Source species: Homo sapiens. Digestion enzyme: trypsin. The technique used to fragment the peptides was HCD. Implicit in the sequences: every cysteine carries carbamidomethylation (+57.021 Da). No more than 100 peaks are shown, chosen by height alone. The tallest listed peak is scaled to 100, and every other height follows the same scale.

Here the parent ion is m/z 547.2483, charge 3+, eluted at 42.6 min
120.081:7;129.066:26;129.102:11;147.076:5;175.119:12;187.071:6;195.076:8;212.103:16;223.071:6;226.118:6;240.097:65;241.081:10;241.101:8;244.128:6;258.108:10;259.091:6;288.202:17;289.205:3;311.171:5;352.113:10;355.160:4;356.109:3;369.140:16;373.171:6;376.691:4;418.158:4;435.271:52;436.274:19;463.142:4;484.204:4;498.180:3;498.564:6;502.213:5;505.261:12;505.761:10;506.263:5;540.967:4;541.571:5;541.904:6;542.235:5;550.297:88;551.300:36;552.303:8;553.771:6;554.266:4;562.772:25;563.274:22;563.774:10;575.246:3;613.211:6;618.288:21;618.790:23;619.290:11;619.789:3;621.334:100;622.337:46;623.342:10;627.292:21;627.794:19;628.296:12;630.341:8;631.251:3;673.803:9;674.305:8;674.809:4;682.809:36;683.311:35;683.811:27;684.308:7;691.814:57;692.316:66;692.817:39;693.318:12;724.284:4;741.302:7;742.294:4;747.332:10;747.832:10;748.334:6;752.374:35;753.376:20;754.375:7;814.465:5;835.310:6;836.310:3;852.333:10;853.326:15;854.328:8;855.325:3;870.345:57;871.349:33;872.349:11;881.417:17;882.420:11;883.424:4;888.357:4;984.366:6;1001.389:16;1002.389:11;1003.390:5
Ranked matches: {"EQEEDKEMADFLR": "firm, 99%"}
Mods: none
Elemental formula: C68H106N18O27S
Bond coverage: 11 of 12
From protein: bMERB domain-containing protein 1 (BMERB1, Q96MC5)
Taxon: Homo sapiens
Precursor neutral mass: 1638.723 Da
Order not fixed by the main ion series: E1-Q2
Fragment ions: y5 at 621.334, y4 at 550.297, y11²⁺ 13C at 692.316, b2-H2O at 240.097, y11²⁺ at 691.814, b7-H2O at 870.345, y3 at 435.271, y5 13C at 622.337, y11²⁺ 13C2 at 692.817, y4 13C at 551.300, y11-H2O²⁺ at 682.809, y6 at 752.374, y11-H2O²⁺ 13C at 683.311, b7-H2O 13C at 871.349, y11-H2O²⁺ 13C2 at 683.811, y9²⁺ at 562.772, y10-H2O²⁺ 13C at 618.790, y9²⁺ 13C at 563.274, y10²⁺ at 627.292, y10-H2O²⁺ at 618.288, y6 13C at 753.376, y10²⁺ 13C at 627.794, y3 13C at 436.274, y7 at 881.417, y2 at 288.202, b8-H2O at 1001.389, b3-H2O at 369.140, y1 at 175.119, y8²⁺ at 505.261, y10²⁺ 13C2 at 628.296, y11²⁺ 13C3 at 693.318, y7 13C at 882.420, y10-H2O²⁺ 13C2 at 619.290, b8-H2O 13C at 1002.389, b7-H2O 13C2 at 872.349, b2-NH3 at 241.081, y12-NH3²⁺ at 747.332, y9²⁺ 13C2 at 563.774, b2 at 258.108, y8²⁺ 13C at 505.761, y12-NH3²⁺ 13C at 747.832, y5 13C2 at 623.342, b2-H2O 13C at 241.101, y4 13C2 at 552.303, y6 13C2 at 754.375, y11-H2O²⁺ 13C3 at 684.308, imm(F) at 120.081, b6-H2O at 741.302, b5-H2O at 613.211, int(EDK) at 373.171, y12-NH3²⁺ 13C2 at 748.334, int(DK) at 244.128, p-NH3³⁺ 13C at 541.904, int(EE) at 259.091, y9-H2O²⁺ at 553.771, int(AD) at 187.071, p-NH3³⁺ at 541.571, b8-H2O 13C2 at 1003.390, int(EEDK) at 502.213, p-NH3³⁺ 13C2 at 542.235, y5²⁺ at 311.171, y8²⁺ 13C2 at 506.263, b7 at 888.357, y7 13C2 at 883.424, b6-NH3 at 742.294, int(EDK-H2O) at 355.160, y6²⁺ at 376.691, b4-H2O at 498.180, y10-H2O²⁺ 13C3 at 619.789, y2 13C at 289.205